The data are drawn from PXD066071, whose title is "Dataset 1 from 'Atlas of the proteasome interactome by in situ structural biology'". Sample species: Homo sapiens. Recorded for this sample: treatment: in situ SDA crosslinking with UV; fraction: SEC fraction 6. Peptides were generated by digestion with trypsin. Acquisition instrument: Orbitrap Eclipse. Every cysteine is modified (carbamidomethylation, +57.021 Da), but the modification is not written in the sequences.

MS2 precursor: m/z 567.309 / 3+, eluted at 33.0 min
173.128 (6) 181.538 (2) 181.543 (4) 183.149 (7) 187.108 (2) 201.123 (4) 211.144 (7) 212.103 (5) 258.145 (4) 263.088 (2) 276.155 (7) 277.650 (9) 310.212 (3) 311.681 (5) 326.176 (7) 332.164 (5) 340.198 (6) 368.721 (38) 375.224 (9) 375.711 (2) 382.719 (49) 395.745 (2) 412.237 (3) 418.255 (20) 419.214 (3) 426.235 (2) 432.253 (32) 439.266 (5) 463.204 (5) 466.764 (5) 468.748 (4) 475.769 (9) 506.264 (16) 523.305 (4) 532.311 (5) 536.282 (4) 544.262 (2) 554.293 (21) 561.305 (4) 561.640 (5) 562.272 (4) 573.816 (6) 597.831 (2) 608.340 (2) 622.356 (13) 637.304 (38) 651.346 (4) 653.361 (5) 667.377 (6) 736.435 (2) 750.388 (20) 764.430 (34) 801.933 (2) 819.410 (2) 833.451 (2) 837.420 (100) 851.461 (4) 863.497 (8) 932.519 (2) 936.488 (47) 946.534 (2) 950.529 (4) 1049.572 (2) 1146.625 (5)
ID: PNKVDPLVSLMMVEK
Confidence in the match: secure, 99%
Modified residues: none
Formula: C75H130N18O22S2
Calculated monoisotopic mass: 1698.9048 Da
Share of listed intensity explained: 82%
Source protein: 26S proteasome regulatory subunit 8 (PSMC5, P62195)
Species: Homo sapiens
Cleavage: one end was not made by the enzyme
Marked peaks: y2 at 276.155 | y3 at 375.224 | y4 at 506.264 | y5 at 637.304 | y6 at 750.388 | y7 at 837.420 | y7 2+ at 419.214 | y8 at 936.488 | y8 2+ at 468.748 | y9 at 1049.572 | y10 at 1146.625 | y10 2+ at 573.816 | y14 2+ at 801.933 | b2 at 212.103 | b3 at 340.198 | b4 at 439.266 | b5 at 554.293 | b5 2+ at 277.650 | b6 at 651.346 | b6 2+ at 326.176 | b7 at 764.430 | b7 2+ at 382.719 | b8 at 863.497 | b8 2+ at 432.253 | b9 at 950.529 | b9 2+ at 475.769 | b10 2+ at 532.311 | b11 2+ at 597.831 | y2-H2O at 258.145 | y7-H2O at 819.410 | b5-H2O at 536.282 | b9-H2O at 932.519 | b9-H2O 2+ at 466.764 | b10-H2O 2+ at 523.305 | a7 at 736.435 | precursor-H2O 3+ at 561.305 | int. SL-CO at 173.128 | int. PL-CO at 183.149 | int. VS at 187.108 | int. SL at 201.123 | int. PL at 211.144 | int. MM at 263.088 | int. PLV at 310.212 | int. SLM at 332.164 | int. SLMM at 463.204 | precursor-H2O 3+ M+1 at 561.640